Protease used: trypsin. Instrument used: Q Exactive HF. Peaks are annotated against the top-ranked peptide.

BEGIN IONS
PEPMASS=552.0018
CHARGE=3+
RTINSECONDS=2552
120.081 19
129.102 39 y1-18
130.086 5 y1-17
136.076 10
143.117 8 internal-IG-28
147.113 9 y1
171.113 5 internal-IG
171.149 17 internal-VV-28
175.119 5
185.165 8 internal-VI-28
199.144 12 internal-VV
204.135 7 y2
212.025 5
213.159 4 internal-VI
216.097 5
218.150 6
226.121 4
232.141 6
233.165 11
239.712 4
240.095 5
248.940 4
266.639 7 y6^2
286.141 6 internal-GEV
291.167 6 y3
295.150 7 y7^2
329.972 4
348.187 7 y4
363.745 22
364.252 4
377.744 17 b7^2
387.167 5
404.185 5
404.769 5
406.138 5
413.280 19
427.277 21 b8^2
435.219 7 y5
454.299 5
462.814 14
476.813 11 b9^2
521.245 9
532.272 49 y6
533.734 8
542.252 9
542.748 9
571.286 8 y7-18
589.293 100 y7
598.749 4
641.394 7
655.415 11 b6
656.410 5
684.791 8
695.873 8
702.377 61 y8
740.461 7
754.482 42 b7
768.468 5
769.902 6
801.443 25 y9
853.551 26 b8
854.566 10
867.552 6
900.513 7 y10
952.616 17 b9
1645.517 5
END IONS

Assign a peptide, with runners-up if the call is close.
IKKGEVVVVIGPSGSGK
Estimated confidence: high
Could also be: n/a